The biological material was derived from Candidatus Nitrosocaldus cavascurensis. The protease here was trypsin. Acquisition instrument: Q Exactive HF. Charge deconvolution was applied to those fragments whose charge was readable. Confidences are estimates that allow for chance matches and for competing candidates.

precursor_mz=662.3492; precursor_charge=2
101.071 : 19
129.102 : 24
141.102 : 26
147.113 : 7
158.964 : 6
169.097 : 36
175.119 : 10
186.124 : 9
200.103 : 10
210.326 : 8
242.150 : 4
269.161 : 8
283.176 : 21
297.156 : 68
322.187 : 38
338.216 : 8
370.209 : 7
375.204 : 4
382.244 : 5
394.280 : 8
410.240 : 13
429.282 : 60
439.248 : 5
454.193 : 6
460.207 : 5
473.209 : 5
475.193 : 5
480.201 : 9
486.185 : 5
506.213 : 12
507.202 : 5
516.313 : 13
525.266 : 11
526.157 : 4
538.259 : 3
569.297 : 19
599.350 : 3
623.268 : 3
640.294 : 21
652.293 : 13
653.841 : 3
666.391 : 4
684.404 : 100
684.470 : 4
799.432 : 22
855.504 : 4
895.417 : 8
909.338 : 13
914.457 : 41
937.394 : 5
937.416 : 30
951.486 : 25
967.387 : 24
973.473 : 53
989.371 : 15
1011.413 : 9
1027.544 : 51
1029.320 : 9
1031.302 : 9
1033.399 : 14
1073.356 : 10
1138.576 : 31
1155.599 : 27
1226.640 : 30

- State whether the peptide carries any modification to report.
  None.

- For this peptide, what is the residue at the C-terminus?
  Residue: lysine (K).

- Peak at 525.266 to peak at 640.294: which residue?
  For a gap of 115.028, the match is aspartate (D), with residue mass 115.027.

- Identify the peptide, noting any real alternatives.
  {"PAQLDDPASPGKK": "near certain, 99%"}

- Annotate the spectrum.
  101.071 imm(Q)
129.102 y1-H2O+
141.102 a2+
147.113 y1+
169.097 b2+
186.124 internal GK
200.103 internal AQ
242.150 internal QL
269.161 a3+
283.176 internal PGK
297.156 b3+
370.209 internal SPGK
382.244 a4+
410.240 b4+
429.282 y4+
516.313 y5+
525.266 b5+
569.297 y11-H2O++
623.268 b6-NH3+
640.294 b6+
653.841 prec-NH3++
666.391 y7-H2O+
684.404 y7+
799.432 y8+
895.417 b9+
914.457 y9+
1027.544 y10+
1138.576 y11-NH3+
1155.599 y11+
1226.640 y12+

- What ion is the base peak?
  Assignment for m/z 684.404: y7+, i.e. the last 7 residues (PASPGKK), charge 1+.

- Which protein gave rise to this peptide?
  YNCE-like beta-propeller domain-containing protein (NCAV_0415, A0A2K5APS5), residues 498 to 510.

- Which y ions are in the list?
  y1, y4, y5, y7, y8, y9, y10, y11 and y12.

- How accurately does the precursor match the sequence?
  That is an error of +0.6 ppm, since the calculated m/z is 662.3488.